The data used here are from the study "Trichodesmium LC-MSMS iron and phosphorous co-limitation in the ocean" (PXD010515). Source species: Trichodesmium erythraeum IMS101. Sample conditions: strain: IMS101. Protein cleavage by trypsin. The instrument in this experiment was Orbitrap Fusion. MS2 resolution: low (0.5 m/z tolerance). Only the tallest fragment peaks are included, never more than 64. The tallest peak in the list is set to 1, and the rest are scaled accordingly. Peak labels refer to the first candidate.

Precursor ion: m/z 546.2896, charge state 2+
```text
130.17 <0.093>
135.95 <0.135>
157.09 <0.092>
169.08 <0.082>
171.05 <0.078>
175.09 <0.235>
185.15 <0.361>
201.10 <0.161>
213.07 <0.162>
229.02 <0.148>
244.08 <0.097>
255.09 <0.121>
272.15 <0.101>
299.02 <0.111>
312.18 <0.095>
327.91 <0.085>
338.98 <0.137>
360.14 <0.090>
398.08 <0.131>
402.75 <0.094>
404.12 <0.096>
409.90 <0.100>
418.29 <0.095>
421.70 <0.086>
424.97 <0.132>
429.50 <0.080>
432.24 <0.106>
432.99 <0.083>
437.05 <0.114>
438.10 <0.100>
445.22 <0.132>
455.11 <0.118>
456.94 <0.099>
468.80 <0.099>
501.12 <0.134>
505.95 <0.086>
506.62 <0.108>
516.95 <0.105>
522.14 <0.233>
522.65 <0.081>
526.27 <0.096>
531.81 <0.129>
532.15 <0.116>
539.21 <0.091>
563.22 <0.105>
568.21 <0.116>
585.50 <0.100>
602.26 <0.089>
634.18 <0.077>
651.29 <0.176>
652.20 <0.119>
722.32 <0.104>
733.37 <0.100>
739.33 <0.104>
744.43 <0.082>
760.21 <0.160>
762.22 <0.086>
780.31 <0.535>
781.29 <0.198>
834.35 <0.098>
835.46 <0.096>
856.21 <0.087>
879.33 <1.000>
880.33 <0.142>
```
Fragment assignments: y1 175.09, y2 272.15, y4 522.14, y5 651.29, y6 780.31, y7 879.33, b2 213.07, b3 312.18, y1-H2O 157.09, y2-NH3 255.09, y5-NH3 634.18, a2 185.15, imm Y 135.95, y6 iso1 781.29, y7 iso1 880.33
Candidate: LVVEESYPR
Confidence in the match: 99%
Molecular formula: C49H78N12O16; Monoisotopic mass: 1090.5659 Da; Matched intensity: 42%; Protein match: Uncharacterized protein (Tery_3277, Q10ZD5); Position in protein: 129-137; Species: Trichodesmium erythraeum; Observed mass: 1090.565 Da; Order not fixed by the main ion series: L1-V2, S6-Y7